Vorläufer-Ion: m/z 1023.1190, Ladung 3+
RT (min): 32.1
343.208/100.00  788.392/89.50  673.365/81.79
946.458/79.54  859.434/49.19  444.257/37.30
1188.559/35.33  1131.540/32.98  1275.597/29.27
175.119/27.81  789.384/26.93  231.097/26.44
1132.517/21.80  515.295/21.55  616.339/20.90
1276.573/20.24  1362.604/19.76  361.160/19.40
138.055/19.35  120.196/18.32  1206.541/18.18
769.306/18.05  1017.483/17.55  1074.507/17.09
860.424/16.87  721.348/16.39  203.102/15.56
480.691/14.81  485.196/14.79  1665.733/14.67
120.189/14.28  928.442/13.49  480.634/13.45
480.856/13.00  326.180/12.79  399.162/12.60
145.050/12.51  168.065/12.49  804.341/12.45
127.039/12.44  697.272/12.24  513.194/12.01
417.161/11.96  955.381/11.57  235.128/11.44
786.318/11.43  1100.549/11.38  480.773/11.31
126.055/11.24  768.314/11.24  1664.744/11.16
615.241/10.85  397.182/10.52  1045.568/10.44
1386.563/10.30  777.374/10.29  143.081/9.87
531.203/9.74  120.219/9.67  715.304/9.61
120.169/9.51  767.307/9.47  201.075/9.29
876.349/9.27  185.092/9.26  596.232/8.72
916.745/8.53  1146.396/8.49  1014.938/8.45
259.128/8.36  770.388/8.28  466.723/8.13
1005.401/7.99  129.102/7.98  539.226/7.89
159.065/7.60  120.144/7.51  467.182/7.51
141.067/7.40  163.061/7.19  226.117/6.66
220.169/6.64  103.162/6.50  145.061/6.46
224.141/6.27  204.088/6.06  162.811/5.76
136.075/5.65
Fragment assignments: 343.208 y3, 788.392 y8, 673.365 y7, 946.458 y10, 859.434 y9, 444.257 y4, 1188.559 y14, 1131.540 y13, 1275.597 y15, 175.119 y1, 231.097 b2, 1132.517 y28++, 515.295 y5, 616.339 y6, 1362.604 y16, 1017.483 y11, 1074.507 y12, 203.102 a2, 1665.733 y20 isotope, 928.442 y10-H2O, 326.180 y3-NH3, 804.341 b8, 513.194 b5-H2O, 417.161 b4, 786.318 b8-H2O, 1664.744 y20, 1386.563 b16-NH3, 143.081 int AA, 531.203 b5, 770.388 y8-H2O, 145.061 int SG
Proposed peptide: TEADNTTAANSGGGGVGSGTSSGGGASAN[+0.9840]GTATPAR (prob. 0.99)
Matched intensity: 58% | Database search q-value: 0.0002 | Protein: Lysine-specific demethylase 5 (Kdm5, Q9VMJ7) | Location: 5-40 | Species: Drosophila melanogaster | Order not fixed by the main ion series: T1-E2, A3-D4, T6-A8, A9-V16, G17-T20, P34-A35

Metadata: Biological source: Drosophila melanogaster. The sample was digested using trypsin. Instrument used: Q Exactive. Fragmentation used: HCD.